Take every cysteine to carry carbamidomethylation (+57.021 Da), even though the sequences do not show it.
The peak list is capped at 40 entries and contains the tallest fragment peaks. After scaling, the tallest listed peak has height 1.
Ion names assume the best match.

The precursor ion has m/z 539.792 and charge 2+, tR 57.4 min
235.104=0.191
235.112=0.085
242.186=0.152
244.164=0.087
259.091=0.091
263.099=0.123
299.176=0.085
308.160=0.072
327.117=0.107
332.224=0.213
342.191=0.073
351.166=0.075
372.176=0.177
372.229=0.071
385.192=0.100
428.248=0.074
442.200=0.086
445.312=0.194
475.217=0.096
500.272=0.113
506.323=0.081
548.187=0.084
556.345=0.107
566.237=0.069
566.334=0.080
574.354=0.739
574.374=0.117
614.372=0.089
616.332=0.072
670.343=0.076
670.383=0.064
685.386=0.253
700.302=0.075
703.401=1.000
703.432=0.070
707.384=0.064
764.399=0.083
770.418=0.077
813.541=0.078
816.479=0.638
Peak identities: y3 +KGK = 332.224; y4 +I = 445.312; y5 +E = 574.354; y6 +E = 703.401; y7 +I = 816.479; b2 +DF = 263.099; y5-H2O = 556.345; y6-H2O = 685.386; a2 = 235.104; internal IK = 242.186; internal EE = 259.091; internal IEE = 372.176; internal EIKG = 428.248; internal EEIK = 500.272
Shortlist:
1. DFIEEIKGK, 99%
Modifications: none; Formula: C49H79N11O16; Monoisotopic mass: 1077.5706 Da; Matched intensity: 66%; Bond coverage: 5 of 8; From protein: Endoplasmic reticulum vesicle protein 25 (erv25, O13946); Protein's organism: Schizosaccharomyces pombe; Neutral mass: 1077.569 Da; Order not fixed by the main ion series: D1-F2, K7-K9

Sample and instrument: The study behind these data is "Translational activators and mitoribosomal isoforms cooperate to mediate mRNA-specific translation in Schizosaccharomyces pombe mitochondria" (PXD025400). Organism(s): Schizosaccharomyces pombe 927. The protease used was trypsin. Measured on timsTOF Pro.